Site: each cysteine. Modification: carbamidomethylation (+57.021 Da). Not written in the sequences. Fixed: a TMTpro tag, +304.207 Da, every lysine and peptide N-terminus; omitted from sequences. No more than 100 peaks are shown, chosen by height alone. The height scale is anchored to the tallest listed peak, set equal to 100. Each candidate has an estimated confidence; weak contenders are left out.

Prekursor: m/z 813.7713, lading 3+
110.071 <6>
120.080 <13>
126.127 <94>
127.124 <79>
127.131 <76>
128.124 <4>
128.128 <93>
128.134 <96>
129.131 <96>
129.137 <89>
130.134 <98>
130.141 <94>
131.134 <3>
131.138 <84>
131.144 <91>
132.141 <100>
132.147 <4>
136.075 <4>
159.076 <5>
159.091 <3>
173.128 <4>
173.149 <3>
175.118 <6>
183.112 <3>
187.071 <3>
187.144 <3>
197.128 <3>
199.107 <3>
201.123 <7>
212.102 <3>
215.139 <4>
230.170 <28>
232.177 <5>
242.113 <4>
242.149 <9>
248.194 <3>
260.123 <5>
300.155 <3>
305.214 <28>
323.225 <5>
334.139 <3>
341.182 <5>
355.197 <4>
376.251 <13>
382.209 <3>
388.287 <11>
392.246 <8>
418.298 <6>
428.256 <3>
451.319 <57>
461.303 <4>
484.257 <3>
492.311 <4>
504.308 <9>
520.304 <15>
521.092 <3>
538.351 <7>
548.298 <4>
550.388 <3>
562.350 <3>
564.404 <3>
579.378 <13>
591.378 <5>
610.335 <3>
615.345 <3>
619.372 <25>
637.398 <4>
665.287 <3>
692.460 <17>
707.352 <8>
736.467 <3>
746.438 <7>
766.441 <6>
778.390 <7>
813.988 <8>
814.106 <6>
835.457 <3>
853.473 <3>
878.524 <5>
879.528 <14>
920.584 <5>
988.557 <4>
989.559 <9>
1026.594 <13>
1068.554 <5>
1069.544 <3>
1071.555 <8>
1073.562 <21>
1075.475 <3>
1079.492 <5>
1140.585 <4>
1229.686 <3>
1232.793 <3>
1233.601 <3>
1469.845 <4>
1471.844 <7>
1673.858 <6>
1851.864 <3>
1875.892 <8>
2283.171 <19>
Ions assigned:
120.080: F immonium
126.127: tag reporter
127.124: tag reporter
127.131: tag reporter
128.124: tag reporter
128.128: tag reporter
128.134: tag reporter
129.131: tag reporter
129.137: tag reporter
130.134: tag reporter
130.141: tag reporter
131.134: tag reporter
131.138: tag reporter
131.144: tag reporter
132.141: tag reporter
132.147: tag reporter
242.113: int STA-H2O
260.123: int STA
305.214: tag ion
392.246: b1
451.319: y1
492.311: a2
520.304: b2
564.404: y2
591.378: a3
619.372: b3
766.441: b4
835.457: b5-H2O
853.473: b5
1233.601: b9
1673.858: y13
1875.892: b15
Top candidate: SQVFSTAADGQTQVEIK, carrying a sodium ion in place of a proton (+21.982 Da) at an undetermined site (good, 90%)
Source protein: Stress-70 protein, mitochondrial (Hspa9, P38647); Residues: 469-485; Neutral mass: 2438.292 Da

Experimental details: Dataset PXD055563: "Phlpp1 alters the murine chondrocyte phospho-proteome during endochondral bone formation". Organism(s): Mus musculus. Sample conditions: material: chondrocytes; extract: total protein (unenriched); fraction: 03. Peptides were generated by digestion with trypsin. Acquired on Orbitrap Fusion Lumos.